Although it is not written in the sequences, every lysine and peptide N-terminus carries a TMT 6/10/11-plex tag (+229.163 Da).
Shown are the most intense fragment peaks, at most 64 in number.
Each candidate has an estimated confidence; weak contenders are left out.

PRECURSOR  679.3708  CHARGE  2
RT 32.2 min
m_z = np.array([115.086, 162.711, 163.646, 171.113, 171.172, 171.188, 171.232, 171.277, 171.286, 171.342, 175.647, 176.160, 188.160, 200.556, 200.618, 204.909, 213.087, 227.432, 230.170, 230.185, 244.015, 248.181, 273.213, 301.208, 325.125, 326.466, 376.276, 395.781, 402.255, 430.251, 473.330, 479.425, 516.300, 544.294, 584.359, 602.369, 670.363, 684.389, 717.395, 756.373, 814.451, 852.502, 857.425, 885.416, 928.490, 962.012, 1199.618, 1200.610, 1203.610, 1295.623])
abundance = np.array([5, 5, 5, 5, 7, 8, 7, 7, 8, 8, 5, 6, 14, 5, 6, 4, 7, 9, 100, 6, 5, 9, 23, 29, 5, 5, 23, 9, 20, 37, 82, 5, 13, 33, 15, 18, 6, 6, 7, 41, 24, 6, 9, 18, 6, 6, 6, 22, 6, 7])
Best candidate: AENPDEPK
Probability: 99%
PTMs: only the fixed ones | Calculated monoisotopic mass: 1356.7291 Da | Intensity explained: 71% | Protein's organism: Homo sapiens | Peptide ends: one end was not made by the enzyme | Stretches of unproven order: none
Annotated peaks: y1 at 376.276; y2 at 473.330; y3 at 602.369; y4 at 717.395; y5 at 814.451; y6 at 928.490; b1 at 301.208; b2 at 430.251; b3 at 544.294; b5 at 756.373; b6 at 885.416; y3-H2O at 584.359; a1 at 273.213; a2 at 402.255; a3 at 516.300; a6 at 857.425; parent-H2O 2+ at 670.363; PD internal at 213.087; intact tag at 230.170

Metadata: Sample from Homo sapiens. The sample: strain: HUDEP2; material: cells; mixed conditions: wild type and HBB knockout. Proteins were proteolysed with trypsin. Mass spectrometer LTQ Orbitrap, fragmentation HCD.